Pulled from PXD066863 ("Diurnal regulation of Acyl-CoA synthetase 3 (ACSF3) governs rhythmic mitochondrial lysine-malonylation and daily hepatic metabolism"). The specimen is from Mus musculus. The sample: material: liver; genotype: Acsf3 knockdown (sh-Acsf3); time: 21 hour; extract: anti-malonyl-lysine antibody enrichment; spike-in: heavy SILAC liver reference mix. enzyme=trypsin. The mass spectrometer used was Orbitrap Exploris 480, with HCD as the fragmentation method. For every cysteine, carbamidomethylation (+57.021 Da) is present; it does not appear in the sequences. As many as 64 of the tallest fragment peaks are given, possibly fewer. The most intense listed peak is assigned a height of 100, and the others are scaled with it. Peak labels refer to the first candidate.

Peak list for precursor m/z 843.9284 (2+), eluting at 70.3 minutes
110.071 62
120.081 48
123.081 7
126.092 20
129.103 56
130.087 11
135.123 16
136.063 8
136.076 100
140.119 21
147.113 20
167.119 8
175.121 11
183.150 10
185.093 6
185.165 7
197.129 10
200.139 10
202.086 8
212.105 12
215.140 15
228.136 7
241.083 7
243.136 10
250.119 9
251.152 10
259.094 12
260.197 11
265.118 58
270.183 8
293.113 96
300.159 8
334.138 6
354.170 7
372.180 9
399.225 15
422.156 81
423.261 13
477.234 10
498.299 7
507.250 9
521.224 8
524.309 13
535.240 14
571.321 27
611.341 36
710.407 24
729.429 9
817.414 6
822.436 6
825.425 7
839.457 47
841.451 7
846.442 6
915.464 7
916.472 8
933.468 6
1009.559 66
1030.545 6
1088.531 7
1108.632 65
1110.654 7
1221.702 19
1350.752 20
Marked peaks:
129.103 → y1-H2O
130.087 → y1-NH3
136.076 → imm. Y
147.113 → y1
215.140 → internal EI-CO
241.083 → internal EE-H2O
243.136 → internal EI
259.094 → internal EE
260.197 → y2
265.118 → a2
293.113 → b2
422.156 → b3
423.261 → y3
524.309 → y4
535.240 → b4
611.341 → y5
710.407 → y6
839.457 → y7
ID: YEEIVK[+86.0004]EVSTYIK (99%)
Chemical formula: C77H119N15O27 | Monoisotopic mass: 1685.8400 Da | Precursor mass error: +1.3 ppm | Bonds covered: 10 of 12 | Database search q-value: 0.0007 | From protein: Elongation factor 1-alpha 1 (Eef1a1, P10126) | Protein positions: 167-179 | Organism: Mus musculus